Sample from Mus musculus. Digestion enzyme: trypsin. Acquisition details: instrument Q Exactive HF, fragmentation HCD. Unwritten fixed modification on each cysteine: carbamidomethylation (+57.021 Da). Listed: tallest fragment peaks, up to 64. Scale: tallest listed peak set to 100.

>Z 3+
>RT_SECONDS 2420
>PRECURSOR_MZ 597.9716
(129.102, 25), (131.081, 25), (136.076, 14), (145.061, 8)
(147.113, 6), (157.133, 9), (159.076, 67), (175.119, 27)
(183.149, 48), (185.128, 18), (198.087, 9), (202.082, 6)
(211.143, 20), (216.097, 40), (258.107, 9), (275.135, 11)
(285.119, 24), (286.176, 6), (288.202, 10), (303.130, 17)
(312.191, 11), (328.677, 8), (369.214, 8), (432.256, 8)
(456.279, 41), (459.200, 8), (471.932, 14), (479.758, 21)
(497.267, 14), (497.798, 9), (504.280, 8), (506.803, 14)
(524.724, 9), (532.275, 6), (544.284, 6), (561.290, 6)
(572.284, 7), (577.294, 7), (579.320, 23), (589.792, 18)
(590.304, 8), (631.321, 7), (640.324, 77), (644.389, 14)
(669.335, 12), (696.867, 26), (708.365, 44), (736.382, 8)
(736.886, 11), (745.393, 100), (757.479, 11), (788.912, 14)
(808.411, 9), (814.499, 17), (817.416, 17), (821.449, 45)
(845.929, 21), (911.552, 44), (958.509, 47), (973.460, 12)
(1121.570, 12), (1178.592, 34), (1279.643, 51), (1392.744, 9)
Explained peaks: a2 (131.08) | imm(Y) (136.08) | internal GS (145.06) | b2 (159.08) | y1 (175.12) | internal PI-CO (183.15) | b3-H2O (198.09) | internal GGS (202.08) | internal PI (211.14) | b3 (216.10) | a4 (275.14) | b4-H2O (285.12) | b4 (303.13) | internal PIT (312.19) | internal PITG (369.21) | y3 (432.26) | internal TGYH (459.20) | y7++ (479.76) | internal PITGY (532.28) | y8++ (561.29) | y4 (579.32) | y10-H2O++ (631.32) | y10++ (640.32) | internal PITGYH (669.34) | y11++ (696.87) | y5 (708.37) | y12-H2O++ (736.38) | y12-NH3++ (736.89) | y12++ (745.39) | y13++ (788.91) | y14-H2O++ (808.41) | y14++ (817.42) | y6 (821.45) | y15++ (845.93) | y7 (958.51) | y8 (1121.57) | y9 (1178.59) | y10 (1279.64)
Candidates:
1. TGGSPITGYHIEFKER 99%
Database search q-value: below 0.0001
Neutral mass: 1790.893 Da
Stretches of unproven order: K14-E15
Probably mixed in: LATPGLMIRPK [z=2] - y1 (147.11) | b2 (185.13) | b3 (286.18) | y5 (644.39) | y6 (757.48) | y7 (814.50) | y8 (911.55)